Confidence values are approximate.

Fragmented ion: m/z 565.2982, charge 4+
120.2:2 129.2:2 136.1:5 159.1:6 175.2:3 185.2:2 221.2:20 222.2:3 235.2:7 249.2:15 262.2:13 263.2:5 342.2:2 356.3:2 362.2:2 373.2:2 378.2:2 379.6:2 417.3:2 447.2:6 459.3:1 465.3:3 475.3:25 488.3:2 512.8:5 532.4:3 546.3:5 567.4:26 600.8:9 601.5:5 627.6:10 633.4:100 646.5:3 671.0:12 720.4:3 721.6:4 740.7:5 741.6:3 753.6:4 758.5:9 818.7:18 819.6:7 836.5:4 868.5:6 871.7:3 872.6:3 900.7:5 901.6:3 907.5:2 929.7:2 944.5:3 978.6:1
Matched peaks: 633.4 [y17^3]; 221.2 [a2]; 818.7 [b15-H2O^2]; 249.2 [b2]; 262.2 [y2]; 671.0 [y18^3]; 758.5 [b8]; 600.8 [y16^3]; 900.7 [y16^2]; 836.5 [y14^2]; 175.2 [y1]; 120.2 [imm(F)]; 362.2 [b3]; 459.3 [b4]
What it could be:
1) TFLPGAGNEVLELRRPMDSR	fairly high
Molecular formula: C97H160N30O30S
Calculated monoisotopic mass: 2257.1637 Da
Precursor mass error: -0.0 ppm
Matched intensity: 54%
Cleavages seen: 7 of 19
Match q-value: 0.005
Species: Mus musculus
Residues whose order the peaks leave open: T1-F2, G5-A6, G7-N8, E9-D18

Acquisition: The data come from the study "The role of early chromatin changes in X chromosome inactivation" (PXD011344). Species of origin: Mus musculus. Digestion of the proteins employed trypsin. Instrument used: Orbitrap Fusion. Fragmentation used: HCD. Fragment m/z values are accurate only to about 0.5.